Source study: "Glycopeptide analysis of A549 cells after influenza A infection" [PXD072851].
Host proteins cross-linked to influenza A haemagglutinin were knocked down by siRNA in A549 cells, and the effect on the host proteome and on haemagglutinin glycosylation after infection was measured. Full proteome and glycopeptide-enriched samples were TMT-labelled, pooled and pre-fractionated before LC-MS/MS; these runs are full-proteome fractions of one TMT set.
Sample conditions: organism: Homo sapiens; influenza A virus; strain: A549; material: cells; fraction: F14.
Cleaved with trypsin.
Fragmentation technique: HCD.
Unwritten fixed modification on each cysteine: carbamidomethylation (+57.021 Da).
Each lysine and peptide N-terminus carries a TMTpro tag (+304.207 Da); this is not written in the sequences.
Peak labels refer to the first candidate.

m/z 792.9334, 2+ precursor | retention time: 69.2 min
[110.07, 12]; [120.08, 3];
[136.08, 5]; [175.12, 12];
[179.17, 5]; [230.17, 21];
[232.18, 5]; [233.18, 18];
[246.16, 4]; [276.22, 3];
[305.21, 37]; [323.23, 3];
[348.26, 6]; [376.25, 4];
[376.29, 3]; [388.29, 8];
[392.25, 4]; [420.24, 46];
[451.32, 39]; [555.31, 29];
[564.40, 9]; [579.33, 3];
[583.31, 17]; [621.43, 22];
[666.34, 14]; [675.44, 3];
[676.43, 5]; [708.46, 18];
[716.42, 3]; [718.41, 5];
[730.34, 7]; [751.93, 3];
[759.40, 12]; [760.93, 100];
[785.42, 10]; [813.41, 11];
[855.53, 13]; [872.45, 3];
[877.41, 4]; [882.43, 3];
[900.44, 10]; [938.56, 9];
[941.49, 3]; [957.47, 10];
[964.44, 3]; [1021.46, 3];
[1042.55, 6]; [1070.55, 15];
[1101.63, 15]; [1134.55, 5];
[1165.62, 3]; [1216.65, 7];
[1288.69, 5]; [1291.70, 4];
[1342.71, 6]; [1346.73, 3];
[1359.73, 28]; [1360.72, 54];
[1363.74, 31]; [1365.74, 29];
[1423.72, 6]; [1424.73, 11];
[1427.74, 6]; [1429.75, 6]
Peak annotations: F immonium = 120.08, Y immonium = 136.08, intact tag = 305.21, a1 = 392.25, b1 = 420.24, y1 = 451.32, a2 = 555.31, y2 = 564.40, b2 = 583.31, y3 = 621.43, b3-CH4SO = 666.34, y4 = 708.46, b3 = 730.34, prec-CH4SO 2+ = 760.93, b4-CH4SO = 813.41, y5 = 855.53, b4 = 877.41, b5-CH4SO = 900.44, y6-CH4SO = 938.56, b6-CH4SO = 957.47, b5 = 964.44, b6 = 1021.46, b7-CH4SO = 1070.55, y7-CH4SO = 1101.63, b7 = 1134.55, y7 = 1165.62
Assignment: DYM[Oxidation]FSGLK (prob. 99%)
Mods: oxidation on M3; Elemental formula: C60[13C]14H115N11[15N]4O20S; Calculated mass: 1583.8515 Da; Error: +0.5 ppm; Intensity explained: 56%; Neutral mass: 1583.852 Da; Residues the ladder does not order: none